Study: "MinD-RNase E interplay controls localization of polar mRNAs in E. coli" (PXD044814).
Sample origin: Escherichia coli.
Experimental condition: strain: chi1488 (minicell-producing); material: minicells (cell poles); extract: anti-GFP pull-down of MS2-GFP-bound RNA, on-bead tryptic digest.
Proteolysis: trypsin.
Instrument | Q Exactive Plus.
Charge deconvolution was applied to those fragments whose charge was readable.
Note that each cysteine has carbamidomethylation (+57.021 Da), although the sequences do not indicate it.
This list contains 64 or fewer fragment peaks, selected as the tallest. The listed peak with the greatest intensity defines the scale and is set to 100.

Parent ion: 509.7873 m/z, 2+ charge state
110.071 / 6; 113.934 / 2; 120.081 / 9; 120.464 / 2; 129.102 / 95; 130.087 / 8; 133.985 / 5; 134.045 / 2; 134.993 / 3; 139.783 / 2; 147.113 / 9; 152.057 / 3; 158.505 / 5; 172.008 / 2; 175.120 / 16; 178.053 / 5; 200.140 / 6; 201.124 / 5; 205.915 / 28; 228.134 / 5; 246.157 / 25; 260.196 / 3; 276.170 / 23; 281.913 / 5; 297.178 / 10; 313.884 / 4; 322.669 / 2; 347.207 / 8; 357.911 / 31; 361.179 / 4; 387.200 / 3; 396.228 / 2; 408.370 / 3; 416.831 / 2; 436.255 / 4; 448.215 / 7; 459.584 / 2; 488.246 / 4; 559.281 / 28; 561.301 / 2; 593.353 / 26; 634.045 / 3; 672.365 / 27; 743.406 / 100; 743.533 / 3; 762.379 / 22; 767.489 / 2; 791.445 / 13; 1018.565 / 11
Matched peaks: 175.120 y1 | 387.200 y3 | 488.246 y4 | 559.281 y5 | 672.365 y6 | 743.406 y7 | 436.255 y8^2 | 276.170 b2 | 347.207 b3 | 1018.565 prec | 120.081 Imm-F
What it could be: {"FKAIATPDR": "99%"}
Modifications: none
Elemental formula: C46H75N13O13
Calculated mass: 1017.5607 Da
Precursor error: -0.7 ppm
Explained intensity: 39%
Bond coverage: 7 of 8
Order taken from the database: P7-D8